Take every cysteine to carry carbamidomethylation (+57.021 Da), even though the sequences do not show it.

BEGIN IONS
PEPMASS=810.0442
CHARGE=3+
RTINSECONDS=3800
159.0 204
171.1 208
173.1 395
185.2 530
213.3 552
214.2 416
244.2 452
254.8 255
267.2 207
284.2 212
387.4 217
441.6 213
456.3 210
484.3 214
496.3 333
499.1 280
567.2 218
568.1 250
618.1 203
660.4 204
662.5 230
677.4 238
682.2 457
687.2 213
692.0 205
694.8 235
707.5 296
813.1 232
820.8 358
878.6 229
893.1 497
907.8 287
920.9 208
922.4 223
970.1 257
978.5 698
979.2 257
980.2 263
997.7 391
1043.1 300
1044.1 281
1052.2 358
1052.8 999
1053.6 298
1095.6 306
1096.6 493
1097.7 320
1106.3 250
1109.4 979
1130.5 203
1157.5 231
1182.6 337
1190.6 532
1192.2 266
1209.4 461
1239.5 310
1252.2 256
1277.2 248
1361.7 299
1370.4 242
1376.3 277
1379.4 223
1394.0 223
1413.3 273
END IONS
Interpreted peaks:
* 496.3 = y4
* 567.2 = y5
* 284.2 = y5^2
* 997.7 = y8
* 1096.6 = y9
* 920.9 = y15^2
* 978.5 = y16^2
* 1052.2 = y17^2
* 213.3 = b2
* 707.5 = b12-H2O^2
* 185.2 = a2
* 682.2 = y6 or y11^2
* 159.0 = Imm-W
* 1097.7 = y9 M+1
Candidate: VLIFDDSFEHEVWQ[Deamidated]DASSFR
Estimated confidence: 0.95
Not ruled out: nothing close
Mods: deamidation on Q14 | Theoretical neutral mass: 2427.1019 Da | Precursor error: +3.6 ppm | Intensity explained: 26% | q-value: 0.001 | Organism: Homo sapiens | Measured neutral mass: 2427.111 Da | Residues whose order the peaks leave open: V1-L2, D6-E11, W13-D15, S17-R20

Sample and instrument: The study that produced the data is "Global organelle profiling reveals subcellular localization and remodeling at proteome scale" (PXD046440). The study's record names Homo sapiens and Human coronavirus OC43. The study maps the subcellular location of human proteins by immuno-capture of organelles and subcellular structures from HEK293 cells carrying CRISPR-introduced endogenous tags, followed by mass spectrometry. It also profiles how protein localization changes after infection with coronavirus OC43. A centrifugation-based nuclear/organelle/cytosol fractionation complements the immunoprecipitations. Experimental condition: strain: HEK293; material: cells. The proteins had been digested by trypsin. Tandem mass spectra were obtained on Orbitrap Fusion Lumos by means of HCD fragmentation. Low-resolution MS/MS; allow 0.5 m/z on fragment masses.